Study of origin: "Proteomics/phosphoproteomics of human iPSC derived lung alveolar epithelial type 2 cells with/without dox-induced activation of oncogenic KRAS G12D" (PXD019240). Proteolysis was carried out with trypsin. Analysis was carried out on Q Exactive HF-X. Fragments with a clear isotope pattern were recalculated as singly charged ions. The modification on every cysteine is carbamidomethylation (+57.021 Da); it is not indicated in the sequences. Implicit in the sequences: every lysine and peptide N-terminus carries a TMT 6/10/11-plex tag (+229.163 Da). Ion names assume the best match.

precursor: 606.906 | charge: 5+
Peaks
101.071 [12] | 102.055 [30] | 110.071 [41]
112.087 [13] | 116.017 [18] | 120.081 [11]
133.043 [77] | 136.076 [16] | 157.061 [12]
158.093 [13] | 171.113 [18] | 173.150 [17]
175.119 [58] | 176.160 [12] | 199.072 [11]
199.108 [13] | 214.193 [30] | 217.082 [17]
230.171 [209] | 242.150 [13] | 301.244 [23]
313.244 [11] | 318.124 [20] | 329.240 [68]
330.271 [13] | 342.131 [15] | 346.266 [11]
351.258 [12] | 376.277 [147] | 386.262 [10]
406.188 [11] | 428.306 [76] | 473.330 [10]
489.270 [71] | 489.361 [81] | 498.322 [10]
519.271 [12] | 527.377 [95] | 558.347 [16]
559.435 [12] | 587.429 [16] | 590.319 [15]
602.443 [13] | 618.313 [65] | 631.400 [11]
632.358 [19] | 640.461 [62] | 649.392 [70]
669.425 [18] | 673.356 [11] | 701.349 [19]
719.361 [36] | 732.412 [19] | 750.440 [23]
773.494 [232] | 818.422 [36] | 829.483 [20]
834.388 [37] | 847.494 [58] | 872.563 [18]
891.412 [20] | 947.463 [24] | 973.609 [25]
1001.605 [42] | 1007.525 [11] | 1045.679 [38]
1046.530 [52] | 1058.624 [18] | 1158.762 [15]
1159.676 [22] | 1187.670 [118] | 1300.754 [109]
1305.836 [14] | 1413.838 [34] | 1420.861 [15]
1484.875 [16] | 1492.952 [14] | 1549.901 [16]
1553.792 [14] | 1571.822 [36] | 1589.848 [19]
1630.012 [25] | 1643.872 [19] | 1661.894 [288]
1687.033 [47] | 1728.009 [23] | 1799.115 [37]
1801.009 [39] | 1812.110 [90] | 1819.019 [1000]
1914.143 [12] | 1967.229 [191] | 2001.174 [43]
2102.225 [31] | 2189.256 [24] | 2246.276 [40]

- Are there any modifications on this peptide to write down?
  No, nothing to report.

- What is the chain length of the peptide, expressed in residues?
  Residue count: 20.

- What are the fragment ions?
  376.28: y1
489.36: y2
649.39: y3
750.44: y4
847.49: y5
1007.53: y6
329.24: b1
489.27: b2
618.31: b3
719.36: b4
834.39: b5
891.41: b6
829.48: y5-H2O
701.35: b4-H2O
301.24: a1
590.32: a3
101.07: imm(Q)
102.06: imm(E)
133.04: imm(C(cam))
230.17: tag ion

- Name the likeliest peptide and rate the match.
  VCETDGCSSEAKLQCPTCIK
Confidence: almost certain, 99%